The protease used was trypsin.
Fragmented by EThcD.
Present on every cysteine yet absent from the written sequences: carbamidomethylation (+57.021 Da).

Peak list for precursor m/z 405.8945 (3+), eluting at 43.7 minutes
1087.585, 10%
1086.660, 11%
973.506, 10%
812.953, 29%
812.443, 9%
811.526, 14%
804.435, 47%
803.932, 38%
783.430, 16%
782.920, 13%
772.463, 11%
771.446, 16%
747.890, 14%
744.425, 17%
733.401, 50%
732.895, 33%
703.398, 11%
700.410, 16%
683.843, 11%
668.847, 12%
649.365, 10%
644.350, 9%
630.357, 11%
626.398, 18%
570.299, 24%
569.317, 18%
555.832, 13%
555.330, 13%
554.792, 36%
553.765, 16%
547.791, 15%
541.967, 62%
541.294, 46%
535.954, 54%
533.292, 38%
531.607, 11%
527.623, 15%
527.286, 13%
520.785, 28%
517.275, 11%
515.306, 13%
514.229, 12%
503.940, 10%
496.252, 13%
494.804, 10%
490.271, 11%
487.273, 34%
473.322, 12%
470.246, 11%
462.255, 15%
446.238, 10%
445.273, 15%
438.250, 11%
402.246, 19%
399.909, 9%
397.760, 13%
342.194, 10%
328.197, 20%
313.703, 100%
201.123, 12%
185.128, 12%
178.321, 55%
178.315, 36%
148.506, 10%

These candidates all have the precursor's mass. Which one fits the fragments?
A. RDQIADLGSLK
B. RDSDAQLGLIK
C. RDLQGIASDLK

C
Matching b, y, c and z ions: 2 for A, 1 for B and 12 for C.

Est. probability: 0.99
Labelled peaks: 462.255 = y4, 533.292 = y5, 703.398 = y7, 446.238 = z4, 517.275 = z5, 630.357 = z6, 570.299 = b5, 342.194 = b6++, 402.246 = c3, 700.410 = c6, 771.446 = c7, 973.506 = c9, 496.252 = b4-NH3